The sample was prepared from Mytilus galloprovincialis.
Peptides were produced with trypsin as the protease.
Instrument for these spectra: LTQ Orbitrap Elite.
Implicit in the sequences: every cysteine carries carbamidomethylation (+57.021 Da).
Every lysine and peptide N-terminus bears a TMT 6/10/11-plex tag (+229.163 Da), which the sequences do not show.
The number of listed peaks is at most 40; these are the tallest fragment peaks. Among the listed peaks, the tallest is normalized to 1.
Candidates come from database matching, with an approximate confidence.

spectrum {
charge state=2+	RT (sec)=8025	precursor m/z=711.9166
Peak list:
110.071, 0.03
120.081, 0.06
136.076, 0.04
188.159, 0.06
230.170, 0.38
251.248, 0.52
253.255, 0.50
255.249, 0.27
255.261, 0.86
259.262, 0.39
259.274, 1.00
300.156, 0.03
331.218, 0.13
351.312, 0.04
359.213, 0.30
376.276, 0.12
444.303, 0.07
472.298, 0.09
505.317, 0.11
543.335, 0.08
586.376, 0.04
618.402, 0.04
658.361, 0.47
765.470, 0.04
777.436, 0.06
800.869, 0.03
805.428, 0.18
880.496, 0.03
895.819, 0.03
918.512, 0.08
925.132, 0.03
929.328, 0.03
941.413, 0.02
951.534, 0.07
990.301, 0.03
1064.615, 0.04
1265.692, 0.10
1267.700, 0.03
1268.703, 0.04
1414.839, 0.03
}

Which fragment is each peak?
376.276 → y1 +K
505.317 → y2 +E
618.402 → y3 +I
765.470 → y4 +F
880.496 → y5 +D
951.534 → y6 +A
1064.615 → y7 +I
359.213 → b1 +E
472.298 → b2 +I
543.335 → b3 +A
658.361 → b4 +D
805.428 → b5 +F
918.512 → b6 +I
331.218 → a1
444.303 → a2
777.436 → a5
300.156 → internal IAD
120.081 → imm(F)
230.170 → intact tag

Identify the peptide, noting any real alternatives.
EIADFIEK (confident)

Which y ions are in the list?
y1, y2, y3, y4, y5, y6 and y7.

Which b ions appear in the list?
b1, b2, b3, b4, b5 and b6.

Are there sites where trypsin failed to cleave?
Missed sites: 0.